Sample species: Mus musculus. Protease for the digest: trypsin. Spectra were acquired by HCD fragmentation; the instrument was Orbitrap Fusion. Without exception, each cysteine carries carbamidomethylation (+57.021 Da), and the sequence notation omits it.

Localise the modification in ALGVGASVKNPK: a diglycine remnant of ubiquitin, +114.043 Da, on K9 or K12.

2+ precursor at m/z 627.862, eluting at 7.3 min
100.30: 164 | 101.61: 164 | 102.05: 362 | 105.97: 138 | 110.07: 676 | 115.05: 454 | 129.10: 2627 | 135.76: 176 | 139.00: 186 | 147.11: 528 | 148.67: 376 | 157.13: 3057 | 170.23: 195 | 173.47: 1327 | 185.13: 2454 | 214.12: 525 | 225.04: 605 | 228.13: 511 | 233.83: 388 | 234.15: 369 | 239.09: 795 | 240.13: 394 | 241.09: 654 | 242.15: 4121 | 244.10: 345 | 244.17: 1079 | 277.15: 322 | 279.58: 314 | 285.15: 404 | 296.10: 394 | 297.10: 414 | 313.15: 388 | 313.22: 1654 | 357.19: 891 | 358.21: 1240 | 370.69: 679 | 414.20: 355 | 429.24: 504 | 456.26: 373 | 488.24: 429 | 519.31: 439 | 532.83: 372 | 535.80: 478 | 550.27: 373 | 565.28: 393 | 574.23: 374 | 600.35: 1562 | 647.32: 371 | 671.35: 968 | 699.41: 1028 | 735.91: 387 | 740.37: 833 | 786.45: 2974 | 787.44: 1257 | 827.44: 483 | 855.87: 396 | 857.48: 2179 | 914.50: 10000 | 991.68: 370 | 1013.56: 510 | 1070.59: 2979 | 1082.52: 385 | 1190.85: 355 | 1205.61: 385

A fit to y1 at 147.11 and y2 at 244.17 is obtained with K9 and not with K12. The modified site is K9, giving ALGVGASVK(+114.04)NPK.

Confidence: almost certain
Peak annotations:
y1-H2O 129.10
y1 147.11
a2 157.13
b2 185.13
internal-GVG 214.12
internal-VGA 228.13
b3 242.15
y2 244.17
internal-GVGA 285.15
internal-K(+114.04)N 357.19
y3 358.21
y7^2 429.24
internal-VK(+114.04)N 456.26
y10^2 535.80
y4 600.35
y5 699.41
y6 786.45
y7 857.48
y8 914.50
y9 1013.56
y10 1070.59